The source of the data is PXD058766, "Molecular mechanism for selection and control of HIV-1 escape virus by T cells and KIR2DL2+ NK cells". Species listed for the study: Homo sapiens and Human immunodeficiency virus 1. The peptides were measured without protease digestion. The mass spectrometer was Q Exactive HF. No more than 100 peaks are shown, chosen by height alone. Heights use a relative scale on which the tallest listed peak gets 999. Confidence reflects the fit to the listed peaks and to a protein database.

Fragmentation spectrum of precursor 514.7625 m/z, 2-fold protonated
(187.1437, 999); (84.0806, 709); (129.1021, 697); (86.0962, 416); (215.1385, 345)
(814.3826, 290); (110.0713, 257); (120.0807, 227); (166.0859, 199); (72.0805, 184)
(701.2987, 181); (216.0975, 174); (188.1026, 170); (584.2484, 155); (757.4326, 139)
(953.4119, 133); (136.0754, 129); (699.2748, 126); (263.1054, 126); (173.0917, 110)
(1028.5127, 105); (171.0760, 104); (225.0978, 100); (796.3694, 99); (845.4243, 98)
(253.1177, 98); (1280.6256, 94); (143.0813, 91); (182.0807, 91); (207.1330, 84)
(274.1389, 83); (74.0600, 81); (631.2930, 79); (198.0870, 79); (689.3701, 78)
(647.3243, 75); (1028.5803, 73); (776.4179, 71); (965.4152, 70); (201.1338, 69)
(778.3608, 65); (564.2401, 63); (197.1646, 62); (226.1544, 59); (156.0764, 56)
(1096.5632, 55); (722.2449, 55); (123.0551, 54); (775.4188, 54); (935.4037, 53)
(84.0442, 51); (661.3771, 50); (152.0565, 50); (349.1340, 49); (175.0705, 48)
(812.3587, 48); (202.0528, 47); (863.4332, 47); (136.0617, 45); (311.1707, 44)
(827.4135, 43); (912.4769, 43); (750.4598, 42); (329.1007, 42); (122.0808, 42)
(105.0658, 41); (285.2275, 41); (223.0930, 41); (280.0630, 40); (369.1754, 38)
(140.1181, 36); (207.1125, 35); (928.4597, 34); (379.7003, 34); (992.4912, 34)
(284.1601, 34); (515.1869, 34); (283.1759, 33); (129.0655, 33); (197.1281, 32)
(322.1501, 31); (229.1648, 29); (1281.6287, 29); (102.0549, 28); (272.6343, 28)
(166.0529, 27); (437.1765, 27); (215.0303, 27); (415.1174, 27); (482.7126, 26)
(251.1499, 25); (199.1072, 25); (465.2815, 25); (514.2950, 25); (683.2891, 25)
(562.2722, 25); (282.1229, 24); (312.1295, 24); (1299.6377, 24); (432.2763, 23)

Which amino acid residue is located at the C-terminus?
F, phenylalanine.

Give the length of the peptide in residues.
It has 9 residues.

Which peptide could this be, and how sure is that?
TIIHSHSSF
Match confidence: 99%

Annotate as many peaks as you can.
74.0600 -> a1 | 86.0962 -> imm(L/I) | 110.0713 -> imm(H) | 120.0807 -> imm(F) | 166.0859 -> y1 | 187.1437 -> a2 | 197.1281 -> b2-H2O | 215.1385 -> b2 | 253.1177 -> y2 | 312.1295 -> internal SHS | 379.7003 -> b7-H2O++ | 465.2815 -> b4 | 564.2401 -> y5 | 661.3771 -> a6 | 683.2891 -> y6-H2O | 689.3701 -> b6 | 701.2987 -> y6 | 796.3694 -> y7-H2O | 814.3826 -> y7 | 845.4243 -> b8-H2O | 863.4332 -> b8 | 1028.5127 -> precursor